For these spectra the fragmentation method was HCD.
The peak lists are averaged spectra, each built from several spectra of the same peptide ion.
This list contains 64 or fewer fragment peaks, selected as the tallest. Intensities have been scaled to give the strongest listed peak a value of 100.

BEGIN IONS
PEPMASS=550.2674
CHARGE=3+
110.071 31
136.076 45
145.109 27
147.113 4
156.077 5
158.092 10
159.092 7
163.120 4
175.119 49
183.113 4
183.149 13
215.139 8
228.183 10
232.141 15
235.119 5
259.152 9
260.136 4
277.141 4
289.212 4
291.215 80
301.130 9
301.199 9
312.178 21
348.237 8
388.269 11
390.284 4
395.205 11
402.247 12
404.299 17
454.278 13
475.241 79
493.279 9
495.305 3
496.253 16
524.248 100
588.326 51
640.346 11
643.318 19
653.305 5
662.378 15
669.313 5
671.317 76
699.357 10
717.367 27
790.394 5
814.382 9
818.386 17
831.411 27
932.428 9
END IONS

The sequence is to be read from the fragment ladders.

Precursor (3+) at m/z 550.2674: neutral mass 1647.780 Da.

The y-ion series, read from the C-terminus, with a start of 19.018 (water plus a proton):
y1 175.119: +156.101 = R
y2 312.178: +137.059 = H
y3 475.241: +163.063 = Y
y4 588.326: +113.085 = L/I
y5 717.367: +129.041 = E
y6 831.411: +114.044 = N
Gap from the last y ion to MH+: 817.38 = a gap, left open

b ions: N-terminus first, starting mass one proton (1.007):
b1 232.141: +231.134 = S with the terminal +144.10
b2 395.205: +163.064 = Y
b3 524.248: +129.043 = E
b4 671.317: +147.069 = F
b5 818.386: +147.069 = F
b6 932.428: +114.042 = N

Match = [iTRAQ4plex]-SYEFFNELYHR, mass (calc.) = 1647.780 Da. The masses do not tell L from I, so that choice is not read from the ladders.

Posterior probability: 99%
Identified fragments:
m/z 110.071: imm(H)
m/z 136.076: imm(Y)
m/z 145.109: intact tag
m/z 158.092: y1-NH3
m/z 175.119: y1
m/z 232.141: b1
m/z 301.130: internal YH
m/z 312.178: y2
m/z 395.205: b2
m/z 475.241: y3
m/z 496.253: a3
m/z 524.248: b3
m/z 588.326: y4
m/z 643.318: a4
m/z 653.305: b4-H2O
m/z 671.317: b4
m/z 699.357: y5-H2O
m/z 717.367: y5
m/z 790.394: a5
m/z 814.382: y6-NH3
m/z 818.386: b5
m/z 831.411: y6
m/z 932.428: b6